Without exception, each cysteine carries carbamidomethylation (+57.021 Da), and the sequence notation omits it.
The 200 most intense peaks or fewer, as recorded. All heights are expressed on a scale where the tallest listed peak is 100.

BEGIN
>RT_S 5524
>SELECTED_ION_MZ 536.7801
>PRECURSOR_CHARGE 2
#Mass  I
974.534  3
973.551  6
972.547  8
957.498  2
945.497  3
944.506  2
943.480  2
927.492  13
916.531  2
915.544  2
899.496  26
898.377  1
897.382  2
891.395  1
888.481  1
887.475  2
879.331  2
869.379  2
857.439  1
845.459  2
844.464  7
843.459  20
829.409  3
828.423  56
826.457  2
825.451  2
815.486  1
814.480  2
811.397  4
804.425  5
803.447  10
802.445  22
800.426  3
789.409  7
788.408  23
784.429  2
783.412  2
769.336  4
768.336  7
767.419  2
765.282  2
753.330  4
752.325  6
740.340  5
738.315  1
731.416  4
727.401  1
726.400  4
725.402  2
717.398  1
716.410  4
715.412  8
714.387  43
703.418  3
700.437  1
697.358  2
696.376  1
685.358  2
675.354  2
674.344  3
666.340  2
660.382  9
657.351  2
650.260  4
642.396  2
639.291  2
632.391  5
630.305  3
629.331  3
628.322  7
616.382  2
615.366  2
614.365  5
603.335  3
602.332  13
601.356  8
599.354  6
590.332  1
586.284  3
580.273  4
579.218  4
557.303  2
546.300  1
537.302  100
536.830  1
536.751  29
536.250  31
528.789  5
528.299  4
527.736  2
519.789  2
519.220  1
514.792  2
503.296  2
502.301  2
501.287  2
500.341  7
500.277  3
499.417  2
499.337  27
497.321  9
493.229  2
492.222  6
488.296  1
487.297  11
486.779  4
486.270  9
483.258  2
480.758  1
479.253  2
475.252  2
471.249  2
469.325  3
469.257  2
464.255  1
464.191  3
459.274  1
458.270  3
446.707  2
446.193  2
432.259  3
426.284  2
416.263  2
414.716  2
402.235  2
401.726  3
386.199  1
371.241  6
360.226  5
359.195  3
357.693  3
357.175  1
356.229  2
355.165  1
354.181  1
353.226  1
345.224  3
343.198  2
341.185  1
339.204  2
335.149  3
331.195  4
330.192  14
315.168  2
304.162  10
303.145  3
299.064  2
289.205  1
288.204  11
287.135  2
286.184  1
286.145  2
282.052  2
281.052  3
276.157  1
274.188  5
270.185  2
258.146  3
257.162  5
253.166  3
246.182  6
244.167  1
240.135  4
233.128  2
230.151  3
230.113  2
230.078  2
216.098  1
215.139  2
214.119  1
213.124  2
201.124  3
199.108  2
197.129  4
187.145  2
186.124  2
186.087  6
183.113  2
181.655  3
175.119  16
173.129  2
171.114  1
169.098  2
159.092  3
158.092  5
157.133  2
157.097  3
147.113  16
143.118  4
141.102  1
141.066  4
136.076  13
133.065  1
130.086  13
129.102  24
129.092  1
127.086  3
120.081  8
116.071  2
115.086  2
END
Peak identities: 788.408 is y7 | 175.119 is y1 | 602.332 is y6 | 487.297 is y5 | 789.409 is y7 isotope | 186.087 is b3 | 274.188 is y2 | 158.092 is a3 | 257.162 is y2-17 | 345.224 is y3 | 603.335 is y6 isotope | 159.092 is immonium W | 887.475 is y8 | 416.263 is y4 | 639.291 is b7-18 | 471.249 is y9-17(2+) | 888.481 is y8 isotope | 386.199 is y7-17(2+) | 488.296 is y5 isotope
Candidate sequences:
* GGAVWDAAAVR (very likely, 90%)
Chemical formula: C47H73N15O14 | Theoretical neutral mass: 1071.5461 Da | Error: -0.5 ppm | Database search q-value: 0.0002 | Organism: Mycobacterium tuberculosis | Neutral mass: 1071.546 Da | Residues whose order the peaks leave open: G1-A3
Probable second peptide in the scan: RVVAAYANDADECR/3 at m/z 537.25, with 335.149 is y2 | 426.284 is b4 | 464.191 is y3 | 497.321 is b5 | 579.218 is y4 | 650.260 is y5 | 660.382 is b6 | 731.416 is b7 | 765.282 is y6 | 845.459 is b8 | 879.331 is y7

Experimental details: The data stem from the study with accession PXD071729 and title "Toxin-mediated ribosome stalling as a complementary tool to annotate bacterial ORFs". The sample was obtained from Mycobacterium tuberculosis H37Rv. Proteolytic enzyme: trypsin. Data were collected on Orbitrap Eclipse.